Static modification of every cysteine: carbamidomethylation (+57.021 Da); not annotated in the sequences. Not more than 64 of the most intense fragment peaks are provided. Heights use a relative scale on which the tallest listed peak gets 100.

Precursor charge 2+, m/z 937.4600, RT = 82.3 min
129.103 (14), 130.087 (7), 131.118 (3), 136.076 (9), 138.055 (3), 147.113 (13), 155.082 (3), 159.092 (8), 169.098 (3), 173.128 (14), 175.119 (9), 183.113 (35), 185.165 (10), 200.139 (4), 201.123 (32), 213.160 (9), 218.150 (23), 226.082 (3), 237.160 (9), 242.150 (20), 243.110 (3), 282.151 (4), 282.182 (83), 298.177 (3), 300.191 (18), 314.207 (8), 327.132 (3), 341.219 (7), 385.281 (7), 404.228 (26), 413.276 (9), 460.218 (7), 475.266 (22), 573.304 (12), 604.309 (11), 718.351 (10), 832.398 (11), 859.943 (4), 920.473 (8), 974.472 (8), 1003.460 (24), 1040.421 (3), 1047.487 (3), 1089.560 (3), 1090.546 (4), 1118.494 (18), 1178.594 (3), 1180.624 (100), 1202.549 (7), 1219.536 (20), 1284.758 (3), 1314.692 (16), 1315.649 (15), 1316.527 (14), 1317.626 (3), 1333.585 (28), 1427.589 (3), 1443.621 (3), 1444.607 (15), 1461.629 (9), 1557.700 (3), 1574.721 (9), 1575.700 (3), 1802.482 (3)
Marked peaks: 147.113: y1 +K; 218.150: y2 +A; 404.228: y3 +W; 475.266: y4 +A; 604.309: y5 +E; 718.351: y6 +N; 832.398: y7 +N; 1003.460: y9 +GN; 1118.494: y10 +D; 1219.536: y11 +T; 1333.585: y12 +N; 1461.629: y13 +Q; 1574.721: y14 +L; 201.123: b2 +VT; 300.191: b3 +V; 413.276: b4 +L; 129.103: y1-H2O; 130.087: y1-NH3; 200.139: y2-H2O; 1443.621: y13-H2O; 1444.607: y13-NH3; 1557.700: y14-NH3; 183.113: b2-H2O; 282.182: b3-H2O; 173.128: a2; 385.281: a4; 185.165: int VL-CO; 213.160: int VL; 242.150: int LQ; 243.110: int QN; 314.207: int TVL; 341.219: int VLQ; 159.092: Imm-W
Match: VTVLQNTDGNNNEAWAK (secure)
Modifications: none
Formula: C79H124N24O29
Precursor mass error: +4.7 ppm
Explained intensity: 66%
Source protein: Lactotransferrin (LTF, P02788)
Residues: 567-583
Species: Homo sapiens
Order taken from the database: V1-T2, G9-N10

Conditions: The biological source of the sample is Homo sapiens. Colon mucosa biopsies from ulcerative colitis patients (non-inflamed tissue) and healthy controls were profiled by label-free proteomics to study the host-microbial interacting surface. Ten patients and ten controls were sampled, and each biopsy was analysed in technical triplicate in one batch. Experimental condition: material: colon mucosa biopsy (sigmoid); clinical group: ulcerative colitis (non-inflamed tissue); method: nanoLC C18, Q Exactive Plus, positive DDA, label-free. Fragmentation was carried out by HCD.